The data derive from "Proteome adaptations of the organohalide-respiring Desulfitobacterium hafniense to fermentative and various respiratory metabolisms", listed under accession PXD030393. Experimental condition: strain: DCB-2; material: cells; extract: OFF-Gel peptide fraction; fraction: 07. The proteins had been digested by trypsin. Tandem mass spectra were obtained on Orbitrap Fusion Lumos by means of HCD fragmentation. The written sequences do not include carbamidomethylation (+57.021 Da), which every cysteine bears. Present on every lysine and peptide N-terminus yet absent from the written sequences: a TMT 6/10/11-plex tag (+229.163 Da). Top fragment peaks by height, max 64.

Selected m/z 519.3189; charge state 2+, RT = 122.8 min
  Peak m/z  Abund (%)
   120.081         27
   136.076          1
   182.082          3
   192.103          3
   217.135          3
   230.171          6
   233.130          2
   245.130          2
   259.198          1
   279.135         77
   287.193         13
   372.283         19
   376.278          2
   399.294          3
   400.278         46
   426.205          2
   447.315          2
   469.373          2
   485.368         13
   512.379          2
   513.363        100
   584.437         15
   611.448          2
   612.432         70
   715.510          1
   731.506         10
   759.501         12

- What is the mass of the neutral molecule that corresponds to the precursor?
  From (m/z − 1.00728) × 2 we get 1036.623 Da.

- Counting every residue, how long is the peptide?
  Peptide length = 7 residues.

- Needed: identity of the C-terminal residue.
  Tyrosine, i.e. Y.

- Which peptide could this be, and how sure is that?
  GILVFPY
Match probability: 99%

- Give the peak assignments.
  182.082 (y1), 279.135 (y2), 426.205 (y3), 287.193 (b1), 400.278 (b2), 513.363 (b3), 612.432 (b4), 759.501 (b5), 259.198 (a1), 372.283 (a2), 485.368 (a3), 584.437 (a4), 731.506 (a5), 217.135 (internal FP-CO), 245.130 (internal FP), 120.081 (immonium F), 136.076 (immonium Y), 230.171 (intact tag)

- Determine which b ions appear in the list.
  b1, b2, b3, b4 and b5.

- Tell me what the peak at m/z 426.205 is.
  m/z 426.205 represents y3, namely the last 3 residues (FPY), charge 1+.

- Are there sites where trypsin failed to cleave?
  No, none.

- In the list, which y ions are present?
  y1, y2 and y3.